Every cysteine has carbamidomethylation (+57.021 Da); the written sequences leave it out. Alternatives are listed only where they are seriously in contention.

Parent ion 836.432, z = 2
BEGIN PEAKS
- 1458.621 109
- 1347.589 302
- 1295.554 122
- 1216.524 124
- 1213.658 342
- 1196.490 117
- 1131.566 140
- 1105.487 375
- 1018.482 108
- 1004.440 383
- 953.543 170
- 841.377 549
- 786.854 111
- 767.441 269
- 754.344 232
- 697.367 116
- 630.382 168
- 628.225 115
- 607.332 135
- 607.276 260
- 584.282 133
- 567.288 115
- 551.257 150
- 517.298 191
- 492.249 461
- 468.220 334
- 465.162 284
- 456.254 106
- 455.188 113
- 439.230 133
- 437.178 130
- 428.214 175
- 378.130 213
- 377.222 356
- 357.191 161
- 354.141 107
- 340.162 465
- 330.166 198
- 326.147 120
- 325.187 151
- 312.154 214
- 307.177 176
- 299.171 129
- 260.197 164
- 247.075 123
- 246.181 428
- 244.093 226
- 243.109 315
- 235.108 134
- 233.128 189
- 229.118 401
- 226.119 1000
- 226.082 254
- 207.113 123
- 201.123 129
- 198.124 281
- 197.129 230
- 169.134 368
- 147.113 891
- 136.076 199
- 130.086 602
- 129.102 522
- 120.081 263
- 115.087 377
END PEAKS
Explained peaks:
147.113	y1 +K
260.197	y2 +L
517.298	y5 +AGE
630.382	y6 +L
767.441	y7 +H
953.543	y9 +SV
1213.658	y11 +PY
607.332	y11++
229.118	b2 +ID
330.166	b3 +T
129.102	y1-H2O
130.086	y1-NH3
312.154	b3-H2O
201.123	a2
584.282	int. PYSVH
697.367	int. PYSVHL
136.076	Y immonium
Leading candidate: IDTEPYSVHLAGELK
Confidence: 0.99
Runners-up: none
Chemical formula: C75H118N18O25 | Calculated monoisotopic mass: 1670.8516 Da | Explained intensity: 30% | Bonds covered: 9 of 14 | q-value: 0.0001 | Precursor neutral mass: 1670.849 Da
Probably co-isolated: VPQNQTYSFDDMVK, charge 2, m/z 836.39; its peaks: b2 197.129, y2 246.181, b3 325.187, y3 377.222, b4 439.230, y4 492.249, b5 567.288, y5 607.276, y6 754.344, y7 841.377, y8 1004.440, y9 1105.487, b11 1295.554, y11 1347.589

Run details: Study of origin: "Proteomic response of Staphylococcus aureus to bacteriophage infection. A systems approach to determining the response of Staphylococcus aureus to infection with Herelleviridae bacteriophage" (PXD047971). Taxon: Staphylococcus aureus. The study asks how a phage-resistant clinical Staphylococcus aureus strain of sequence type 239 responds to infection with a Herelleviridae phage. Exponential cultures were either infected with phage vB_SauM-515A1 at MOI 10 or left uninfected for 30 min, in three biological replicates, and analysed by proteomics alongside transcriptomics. The sample: strain: SA191REV (sequence type 239); material: cells; medium: LB. For digestion, trypsin was used. Spectra from Q Exactive HF.